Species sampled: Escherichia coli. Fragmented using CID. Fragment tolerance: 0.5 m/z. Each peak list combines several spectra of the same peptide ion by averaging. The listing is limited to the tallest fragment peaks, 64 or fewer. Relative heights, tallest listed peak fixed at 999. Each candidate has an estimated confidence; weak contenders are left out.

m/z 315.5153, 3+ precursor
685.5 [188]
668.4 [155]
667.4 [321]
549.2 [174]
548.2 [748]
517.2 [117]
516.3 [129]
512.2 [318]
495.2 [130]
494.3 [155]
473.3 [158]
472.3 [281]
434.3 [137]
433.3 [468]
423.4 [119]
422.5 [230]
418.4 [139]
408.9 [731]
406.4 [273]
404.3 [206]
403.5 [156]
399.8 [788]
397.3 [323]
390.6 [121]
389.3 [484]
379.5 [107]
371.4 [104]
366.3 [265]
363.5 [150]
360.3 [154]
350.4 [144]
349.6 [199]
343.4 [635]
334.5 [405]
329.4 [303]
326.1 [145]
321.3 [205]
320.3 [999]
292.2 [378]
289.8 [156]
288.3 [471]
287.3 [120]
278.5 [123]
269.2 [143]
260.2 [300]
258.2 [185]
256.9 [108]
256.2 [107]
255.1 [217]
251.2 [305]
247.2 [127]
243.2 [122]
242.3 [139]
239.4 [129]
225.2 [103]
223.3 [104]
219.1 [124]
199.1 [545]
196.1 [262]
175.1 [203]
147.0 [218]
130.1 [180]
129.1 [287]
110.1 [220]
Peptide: RYLDHLK
Match confidence: almost certain
Close rivals: nothing close
Formula: C43H69N13O11 | Monoisotopic mass: 943.5240 Da | Intensity explained: 41% | Organism: Escherichia coli | Residues the ladder does not order: R1-Y2
Explained peaks: imm H 110.1, a1 or y1-H2O 129.1, y1 147.0, y3^2+ 199.1, y4^2+ 256.9, y2 260.2, a2 292.2, b2 320.3, b5^2+ 343.4, y3 397.3, b6^2+ 399.8, b3 433.3, b3 isotope 434.3, y4 512.2, b4 548.2, b4 isotope 549.2